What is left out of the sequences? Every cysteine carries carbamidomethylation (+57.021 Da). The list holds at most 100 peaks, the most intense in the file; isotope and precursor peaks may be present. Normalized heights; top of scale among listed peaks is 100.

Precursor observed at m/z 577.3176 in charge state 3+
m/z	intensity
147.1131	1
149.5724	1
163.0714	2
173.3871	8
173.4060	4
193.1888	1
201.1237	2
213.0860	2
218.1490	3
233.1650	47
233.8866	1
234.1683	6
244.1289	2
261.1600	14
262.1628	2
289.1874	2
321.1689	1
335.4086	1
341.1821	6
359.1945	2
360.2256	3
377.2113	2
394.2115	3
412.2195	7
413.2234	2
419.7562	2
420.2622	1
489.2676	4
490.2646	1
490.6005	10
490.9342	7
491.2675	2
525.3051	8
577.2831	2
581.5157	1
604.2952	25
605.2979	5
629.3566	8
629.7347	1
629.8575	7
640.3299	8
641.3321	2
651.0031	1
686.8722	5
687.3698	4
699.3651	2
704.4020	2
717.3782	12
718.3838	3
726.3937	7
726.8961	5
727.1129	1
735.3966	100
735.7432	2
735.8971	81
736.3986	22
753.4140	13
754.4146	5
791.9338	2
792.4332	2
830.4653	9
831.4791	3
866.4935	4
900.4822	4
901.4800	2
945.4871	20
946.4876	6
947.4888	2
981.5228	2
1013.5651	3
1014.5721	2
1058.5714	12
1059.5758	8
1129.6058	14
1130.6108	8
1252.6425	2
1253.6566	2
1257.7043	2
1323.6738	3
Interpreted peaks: 147.1131 y1, 201.1237 y2-NH3, 213.0860 int(PD), 218.1490 y2, 233.1650 a2, 234.1683 a2 isotope, 244.1289 int(DK), 261.1600 b2, 262.1628 b2 isotope, 289.1874 y3, 341.1821 int(PDK), 359.1945 y7^2+, 360.2256 y4, 412.2195 int(PDKA), 413.2234 int(PDKA) isotope, 489.2676 y5, 490.6005 y14^3+, 490.9342 y14^3+ isotope, 491.2675 y14^3+ 2nd isotope, 525.3051 int(PDKAI), 604.2952 y6, 605.2979 y6 isotope, 629.3566 y12^2+, 629.8575 y12^2+ isotope, 640.3299 int(PDKAID), 641.3321 int(PDKAID) isotope, 686.8722 y13^2+, 687.3698 y13^2+ isotope, 699.3651 y7-H2O, 717.3782 y7, 718.3838 y7 isotope, 726.3937 y14-H2O^2+, 726.8961 y14-H2O^2+ isotope, 735.3966 y14^2+, 735.8971 y14^2+ isotope, 736.3986 y14^2+ 2nd isotope, 791.9338 y15^2+, 792.4332 y15^2+ isotope, 830.4653 y8, 900.4822 b8, 901.4800 b8 isotope, 945.4871 y9, 946.4876 y9 isotope, 947.4888 y9 2nd isotope, 1013.5651 b9, 1014.5721 b9 isotope, 1058.5714 y10, 1059.5758 y10 isotope, 1129.6058 y11, 1130.6108 y11 isotope, 1257.7043 y12
Assignment: FLPDKAIDLIDEAAAK (prob. 99%)
Molecular formula: C79H128N18O25
Calculated mass: 1728.9298 Da
Precursor mass error: +0.7 ppm
Matched intensity: 88%
Cleavages seen: 15 of 15
Neutral mass: 1728.931 Da
Order taken from the database: none

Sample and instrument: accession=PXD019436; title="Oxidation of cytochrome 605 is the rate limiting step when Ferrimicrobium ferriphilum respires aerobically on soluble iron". Species of origin: Ferrimicrobium acidiphilum DSM 19497. Conditions of this sample: run type: fraction series; strain: DSM 19497; material: cells; fraction: basic reverse phase fraction 11. Peptides were generated by digestion with trypsin. The instrument in this experiment was Orbitrap Fusion; ions were fragmented by HCD.